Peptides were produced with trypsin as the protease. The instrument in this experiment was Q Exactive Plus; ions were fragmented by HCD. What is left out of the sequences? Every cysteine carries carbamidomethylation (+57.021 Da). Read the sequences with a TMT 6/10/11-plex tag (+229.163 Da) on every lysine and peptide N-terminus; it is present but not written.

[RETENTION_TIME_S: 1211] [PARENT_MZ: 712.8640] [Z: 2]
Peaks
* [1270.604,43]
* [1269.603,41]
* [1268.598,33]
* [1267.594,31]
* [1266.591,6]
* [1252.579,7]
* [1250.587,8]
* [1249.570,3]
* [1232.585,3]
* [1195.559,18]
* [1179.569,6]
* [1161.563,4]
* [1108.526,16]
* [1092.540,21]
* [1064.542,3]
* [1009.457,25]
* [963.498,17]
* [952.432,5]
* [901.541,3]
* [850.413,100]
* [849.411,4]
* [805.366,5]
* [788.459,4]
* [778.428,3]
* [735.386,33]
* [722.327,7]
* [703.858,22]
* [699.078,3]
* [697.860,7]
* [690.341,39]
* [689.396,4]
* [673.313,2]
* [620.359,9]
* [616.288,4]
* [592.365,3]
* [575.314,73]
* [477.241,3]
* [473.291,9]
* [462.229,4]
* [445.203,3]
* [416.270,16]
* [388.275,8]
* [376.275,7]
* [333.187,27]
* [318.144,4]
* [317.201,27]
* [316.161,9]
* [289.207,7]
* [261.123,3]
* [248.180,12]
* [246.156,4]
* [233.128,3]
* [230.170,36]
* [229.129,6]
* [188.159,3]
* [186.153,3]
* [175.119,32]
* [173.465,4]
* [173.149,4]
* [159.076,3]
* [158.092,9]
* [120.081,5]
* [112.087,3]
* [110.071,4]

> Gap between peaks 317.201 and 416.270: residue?
Here the gap is 99.069, a match for valine (V) with its residue mass of 99.068.

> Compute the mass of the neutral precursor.
1423.713 Da, where the mass equals 2 times (m/z − 1.00728).

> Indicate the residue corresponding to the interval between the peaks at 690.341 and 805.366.
With a residue mass of 115.027, aspartate (D) matches the gap of 115.025.

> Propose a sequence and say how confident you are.
SVGFDDIESAR, probability 99%

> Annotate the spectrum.
112.087,imm. R-NH3
120.081,imm. F
158.092,y1-NH3
159.076,int. SA
175.119,y1
229.129,y2-NH3
230.170,intact tag
246.156,y2
289.207,a1
316.161,y3-NH3
317.201,b1
333.187,y3
388.275,a2
416.270,b2
445.203,y4-NH3
462.229,y4
473.291,b3
575.314,y5
592.365,a4
620.359,b4
673.313,y6-NH3
690.341,y6
703.858,precursor-H2O 2+
735.386,b5
805.366,y7
850.413,b6
952.432,y8
963.498,b7
1009.457,y9
1064.542,a8
1092.540,b8
1108.526,y10
1161.563,b9-H2O
1179.569,b9

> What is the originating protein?
Metalloendopeptidase-like protein (CTHT_0036690, G0S7K9, Chaetomium thermophilum), residues 143 to 153.

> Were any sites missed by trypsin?
No missed sites.

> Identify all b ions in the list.
b1, b2, b3, b4, b5, b6, b7, b8 and b9.